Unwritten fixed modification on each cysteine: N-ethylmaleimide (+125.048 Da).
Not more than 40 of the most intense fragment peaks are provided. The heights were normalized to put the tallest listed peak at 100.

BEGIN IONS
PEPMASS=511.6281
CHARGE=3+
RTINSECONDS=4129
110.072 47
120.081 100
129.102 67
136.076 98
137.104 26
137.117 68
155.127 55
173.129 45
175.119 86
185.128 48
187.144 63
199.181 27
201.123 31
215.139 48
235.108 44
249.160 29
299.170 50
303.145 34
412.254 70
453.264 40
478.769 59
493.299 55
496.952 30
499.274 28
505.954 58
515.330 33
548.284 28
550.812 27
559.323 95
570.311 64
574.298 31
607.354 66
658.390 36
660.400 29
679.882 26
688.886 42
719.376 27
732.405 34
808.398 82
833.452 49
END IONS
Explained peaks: y1 +R at 175.119, y9^2 at 493.299, y10^2 +D at 550.812, y11^2 +I at 607.354, b4 at 548.284, b6 +AL at 732.405, b7 +T at 833.452, b12^2 at 679.882, y4-NH3 at 499.274, y5-NH3 at 570.311, b2-NH3 at 303.145, parent-NH3^3 at 505.954, Y immonium at 136.076
Likeliest peptide: YRIDALTIAANRR
Confidence in the match: firm, 99%
Modifications: none; Molecular formula: C66H113N23O19; Monoisotopic mass: 1531.8583 Da; Error: +2.7 ppm; Matched intensity: 33%; Cleavages seen: 6 of 12; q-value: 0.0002

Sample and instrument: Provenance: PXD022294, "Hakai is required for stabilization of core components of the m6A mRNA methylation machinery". Sample from Drosophila melanogaster. Sample conditions: strain: S2R+; material: cells; silac mix: Hakai knockdown (heavy) vs lacZ control knockdown (light), forward. The proteins underwent trypsin digestion. The instrument was Q Exactive Plus, and the fragmentation method was HCD.